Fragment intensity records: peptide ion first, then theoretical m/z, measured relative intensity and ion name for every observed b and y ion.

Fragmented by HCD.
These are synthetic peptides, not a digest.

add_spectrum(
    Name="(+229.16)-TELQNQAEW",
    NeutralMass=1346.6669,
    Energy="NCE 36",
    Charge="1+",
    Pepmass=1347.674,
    masses=[331.218, 460.260, 573.345, 701.403, 815.446, 943.505, 1014.542, 1143.584],
    heights=[240, 1000, 500, 440, 430, 310, 100, 60],
    annotation=["b1", "b2", "b3", "b4", "b5", "b6", "b7", "b8"]
)

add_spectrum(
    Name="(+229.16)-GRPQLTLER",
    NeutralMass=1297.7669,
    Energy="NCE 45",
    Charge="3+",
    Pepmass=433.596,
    masses=[175.119, 222.150, 270.676, 287.192, 304.162, 334.706, 391.248, 417.246, 441.772, 443.293, 518.293, 540.346, 562.835, 631.377, 668.404, 759.436, 856.489, 882.536],
    heights=[1000, 80, 60, 170, 120, 160, 70, 150, 110, 20, 310, 280, 20, 190, 20, 90, 190, 20],
    annotation=["y1", "b2++", "b3++", "b1", "y2", "b4++", "b5++", "y3", "b6++", "b2", "y4", "b3", "b8++", "y5", "b4", "y6", "y7", "b6"]
)

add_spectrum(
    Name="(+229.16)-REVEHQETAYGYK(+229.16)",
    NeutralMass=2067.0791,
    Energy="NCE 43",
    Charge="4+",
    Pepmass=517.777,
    masses=[193.639, 258.161, 270.173, 294.166, 307.695, 336.852, 372.216, 376.276, 379.867, 386.271, 413.549, 440.746, 504.775, 515.314, 539.339, 569.296, 596.361, 614.382, 619.820, 655.339, 743.425, 759.424, 830.461, 880.484],
    heights=[20, 30, 50, 60, 20, 180, 400, 1000, 150, 40, 40, 900, 510, 30, 320, 490, 740, 20, 220, 110, 130, 140, 30, 80],
    annotation=["b1++", "b2++", "y2++", "b5+++", "b3++", "b6+++", "b4++", "y1", "b7+++", "b1", "b8+++", "b5++", "b6++", "b2", "y2", "b7++", "y3", "b3", "b8++", "b9++", "b4", "y4", "y5", "b5"]
)

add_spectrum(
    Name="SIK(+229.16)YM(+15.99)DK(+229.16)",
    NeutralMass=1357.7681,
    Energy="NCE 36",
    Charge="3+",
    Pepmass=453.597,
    masses=[201.123, 279.694, 319.673, 376.276, 401.204, 491.303, 558.381, 579.833, 638.338, 721.445, 801.401],
    heights=[177, 83, 62, 875, 31, 1000, 802, 323, 219, 62, 62],
    annotation=["b2", "b3++", "y3++", "y1", "y4++", "y2", "b3", "y5++", "y3", "b4", "y4"]
)